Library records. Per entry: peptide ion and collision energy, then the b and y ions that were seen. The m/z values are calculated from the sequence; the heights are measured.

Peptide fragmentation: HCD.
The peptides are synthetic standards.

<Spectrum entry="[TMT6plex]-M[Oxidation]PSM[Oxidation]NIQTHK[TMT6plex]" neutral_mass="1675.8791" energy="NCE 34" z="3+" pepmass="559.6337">
<mzs>257.171 307.695 371.724 376.276 377.206 428.266 513.335 561.290 614.382 650.848 708.326 742.441 822.369 855.525 935.453 1164.559</mzs>
<intensities>470 400 130 610 220 100 860 190 1000 180 150 640 390 30 110 40</intensities>
<label>"y(2)^2+" "y(3)^2+" "y(4)^2+" "y(1)" "b(1)" "y(5)^2+" "y(2)" "b(3)" "y(3)" "y(9)^2+" "b(4)" "y(4)" "b(5)" "y(5)" "b(6)" "b(8)"</label>
</Spectrum>

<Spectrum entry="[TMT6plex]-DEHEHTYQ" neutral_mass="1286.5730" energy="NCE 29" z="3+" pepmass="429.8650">
<mzs>147.076 306.153 310.140 345.197 370.674 439.204 474.240 489.728 571.259 611.299 740.341</mzs>
<intensities>627 51 102 322 68 1000 119 796 254 136 356</intensities>
<label>"y(1)" "b(3)^2+" "y(2)" "b(1)" "b(4)^2+" "b(5)^2+" "b(2)" "b(6)^2+" "b(7)^2+" "b(3)" "b(4)"</label>
</Spectrum>

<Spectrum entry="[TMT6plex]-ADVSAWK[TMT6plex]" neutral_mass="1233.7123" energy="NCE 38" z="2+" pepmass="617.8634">
<mzs>301.207 376.276 416.234 515.303 562.355 602.335 633.392 673.372 720.424 819.493 859.451 934.520</mzs>
<intensities>230 460 1000 240 330 300 190 340 310 260 120 130</intensities>
<label>"b(1)" "y(1)" "b(2)" "b(3)" "y(2)" "b(4)" "y(3)" "b(5)" "y(4)" "y(5)" "b(6)" "y(6)"</label>
</Spectrum>

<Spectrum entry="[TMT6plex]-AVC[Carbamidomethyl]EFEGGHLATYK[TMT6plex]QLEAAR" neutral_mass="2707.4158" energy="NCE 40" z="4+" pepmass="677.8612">
<mzs>175.119 246.156 301.207 317.193 400.276 446.236 522.822 543.981 559.320 560.306 604.353 608.785 654.877 687.378 689.349 746.938 836.417 843.978 872.489 965.460 1010.544 1022.481 1044.636 1079.503 1207.700 1216.562 1308.747 1379.784 1492.869</mzs>
<intensities>470 50 390 260 620 100 70 30 90 520 120 150 210 120 1000 510 310 40 120 220 30 240 40 500 80 30 70 80 30</intensities>
<label>"y(1)" "y(2)" "b(1)" "y(3)" "b(2)" "y(4)" "y(7)^2+" "y(12)^3+" "y(5)" "b(3)" "y(8)^2+" "b(9)^2+" "y(9)^2+" "y(6)" "b(4)" "y(11)^2+" "b(5)" "y(13)^2+" "y(14)^2+" "b(6)" "y(16)^2+" "b(7)" "y(7)" "b(8)" "y(8)" "b(9)" "y(9)" "y(10)" "y(11)"</label>
</Spectrum>

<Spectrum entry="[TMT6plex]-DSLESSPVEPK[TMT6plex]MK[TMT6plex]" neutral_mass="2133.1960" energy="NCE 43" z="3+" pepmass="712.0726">
<mzs>345.197 376.276 432.229 432.791 481.317 507.316 545.313 545.838 643.899 674.356 687.415 730.931 761.388 814.451 848.420 864.574 945.473 961.627 1044.541 1090.669 1173.584 1189.738 1286.791</mzs>
<intensities>1000 660 970 40 770 450 670 130 140 790 40 20 490 30 440 70 30 350 80 60 100 20 40</intensities>
<label>"b(1)" "y(1)" "b(2)" "y(3)^2+" "y(4)^2+" "y(2)" "b(3)" "y(5)^2+" "y(7)^2+" "b(4)" "y(8)^2+" "y(9)^2+" "b(5)" "b(11)^2+" "b(6)" "y(3)" "b(7)" "y(4)" "b(8)" "y(5)" "b(9)" "y(6)" "y(7)"</label>
</Spectrum>

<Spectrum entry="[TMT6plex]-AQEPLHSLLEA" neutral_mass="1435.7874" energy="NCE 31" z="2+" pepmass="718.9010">
<mzs>219.098 301.207 332.182 429.266 453.256 496.772 553.314 558.308 609.856 655.361 669.357 674.377 768.445 879.493 905.504 992.536 1105.620</mzs>
<intensities>10 20 20 20 470 1000 490 170 410 40 50 400 500 20 130 40 10</intensities>
<label>"y(2)" "b(1)" "y(3)" "b(2)" "b(6)^2+" "b(7)^2+" "b(8)^2+" "b(3)" "b(9)^2+" "b(4)" "y(6)" "b(10)^2+" "b(5)" "y(8)" "b(6)" "b(7)" "b(8)"</label>
</Spectrum>

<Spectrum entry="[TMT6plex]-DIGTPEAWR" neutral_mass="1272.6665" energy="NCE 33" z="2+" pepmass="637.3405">
<mzs>175.119 345.197 361.198 432.235 458.281 515.303 616.350 658.331 759.378 816.400 842.446 913.483 929.484 1099.562</mzs>
<intensities>820 820 130 780 290 230 1000 290 40 470 830 750 930 200</intensities>
<label>"y(1)" "b(1)" "y(2)" "y(3)" "b(2)" "b(3)" "b(4)" "y(5)" "y(6)" "y(7)" "b(6)" "b(7)" "y(8)" "b(8)"</label>
</Spectrum>

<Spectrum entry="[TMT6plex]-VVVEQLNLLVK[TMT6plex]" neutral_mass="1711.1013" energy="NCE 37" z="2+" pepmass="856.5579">
<mzs>329.239 376.276 428.307 475.344 527.375 588.428 656.418 701.512 784.477 815.555 897.561 928.639 1011.604 1056.698 1124.688 1185.740 1237.772 1284.809 1336.840 1383.877</mzs>
<intensities>910 1000 770 510 440 350 460 180 560 310 270 210 400 160 320 230 200 190 110 200</intensities>
<label>"b(1)" "y(1)" "b(2)" "y(2)" "b(3)" "y(3)" "b(4)" "y(4)" "b(5)" "y(5)" "b(6)" "y(6)" "b(7)" "y(7)" "b(8)" "y(8)" "b(9)" "y(9)" "b(10)" "y(10)"</label>
</Spectrum>

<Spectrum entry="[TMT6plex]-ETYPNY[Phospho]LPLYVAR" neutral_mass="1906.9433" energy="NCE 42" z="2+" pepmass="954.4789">
<mzs>175.119 246.156 345.224 359.213 460.260 508.288 621.372 623.324 643.321 718.425 720.377 831.509 834.419 1074.538 1077.449 1188.581 1190.533 1285.634 1448.697 1549.745</mzs>
<intensities>710 270 210 1000 950 390 50 700 20 440 30 110 400 50 190 50 120 200 40 40</intensities>
<label>"y(1)" "y(2)" "y(3)" "b(1)" "b(2)" "y(4)" "y(5)" "b(3)" "y(10)^2+" "y(6)" "b(4)" "y(7)" "b(5)" "y(8)" "b(6)" "y(9)" "b(7)" "y(10)" "y(11)" "y(12)"</label>
</Spectrum>

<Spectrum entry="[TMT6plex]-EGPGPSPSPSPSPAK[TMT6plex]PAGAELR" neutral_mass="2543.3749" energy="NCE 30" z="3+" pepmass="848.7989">
<mzs>175.119 288.203 359.213 416.234 488.283 513.287 535.830 545.304 570.308 619.875 663.391 667.361 711.917 713.394 754.393 803.959 896.002 916.501 938.478 988.044 1000.546 1016.555 1029.057 1064.576 1065.081 1070.652 1093.592 1122.563 1129.097 1141.689 1185.639 1238.742 1306.648 1325.774 1422.827 1474.738 1509.859 1606.911 1790.996</mzs>
<intensities>260 940 450 310 20 30 100 50 250 600 20 20 850 620 620 780 530 820 600 230 70 90 30 70 420 60 590 370 1000 40 260 270 160 80 190 30 70 90 20</intensities>
<label>"y(1)" "y(2)" "b(1)" "b(2)" "y(4)" "b(3)" "y(8)^2+" "y(5)" "b(4)" "y(10)^2+" "y(11)^2+" "b(5)" "y(12)^2+" "y(7)" "b(6)" "y(14)^2+" "y(16)^2+" "b(15)^2+" "b(8)" "y(18)^2+" "b(17)^2+" "y(19)^2+" "b(18)^2+" "b(19)^2+" "y(20)^2+" "y(8)" "y(21)^2+" "b(10)" "b(20)^2+" "y(9)" "b(21)^2+" "y(10)" "b(12)" "y(11)" "y(12)" "b(14)" "y(13)" "y(14)" "y(16)"</label>
</Spectrum>